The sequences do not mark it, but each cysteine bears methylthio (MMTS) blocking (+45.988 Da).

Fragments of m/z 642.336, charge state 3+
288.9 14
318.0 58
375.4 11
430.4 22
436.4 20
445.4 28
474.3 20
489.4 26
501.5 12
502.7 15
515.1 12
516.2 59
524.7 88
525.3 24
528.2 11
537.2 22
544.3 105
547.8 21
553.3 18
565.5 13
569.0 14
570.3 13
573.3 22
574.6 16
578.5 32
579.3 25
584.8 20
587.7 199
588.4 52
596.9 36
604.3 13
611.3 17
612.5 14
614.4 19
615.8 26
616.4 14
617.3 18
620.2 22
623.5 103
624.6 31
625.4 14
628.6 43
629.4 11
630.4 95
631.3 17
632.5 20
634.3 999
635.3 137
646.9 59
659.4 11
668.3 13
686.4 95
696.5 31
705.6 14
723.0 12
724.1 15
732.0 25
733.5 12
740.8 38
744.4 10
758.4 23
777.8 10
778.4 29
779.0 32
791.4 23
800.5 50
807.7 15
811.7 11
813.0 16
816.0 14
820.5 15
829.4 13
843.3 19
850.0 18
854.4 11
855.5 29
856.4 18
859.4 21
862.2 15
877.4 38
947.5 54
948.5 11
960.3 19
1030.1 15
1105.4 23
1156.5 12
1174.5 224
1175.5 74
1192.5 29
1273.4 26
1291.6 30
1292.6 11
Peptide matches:
1. SPFLAGINFTGSVPTFNR - almost certain
PTMs: none
Calculated monoisotopic mass: 1923.9843 Da
Intensity explained: 60%
Protein: Multifunctional fusion protein (BEMITA_LOCUS764, A0A7S5HGP2)
Protein's organism: Bemisia tabaci
Precursor neutral mass: 1923.986 Da
Annotation: 516.2 [b5]; 524.7 [b10 2+]; 537.2 [y4]; 544.3 [b11-H2O 2+]; 573.3 [b6]; 587.7 [b12-H2O 2+]; 596.9 [b12 2+]; 620.2 [y11 2+]; 634.3 [y5]; 635.3 [y5 isotope]; 686.4 [b7]; 740.8 [y14 2+]; 800.5 [b8]; 859.4 [y8-H2O]; 877.4 [y8]; 947.5 [b9]; 948.5 [b9 isotope]; 1174.5 [b12-H2O]; 1175.5 [b12-H2O isotope]; 1192.5 [b12]; 1291.6 [b13]; 1292.6 [b13 isotope]

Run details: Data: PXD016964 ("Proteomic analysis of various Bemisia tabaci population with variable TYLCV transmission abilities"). Material from Bemisia tabaci was analysed. Sample details: material: whole adult insects; medium: cotton seedlings. Protease for the digest: trypsin. The instrument in this experiment was LTQ Orbitrap Velos. Fragments were measured at unit resolution, so match them within 0.5 m/z.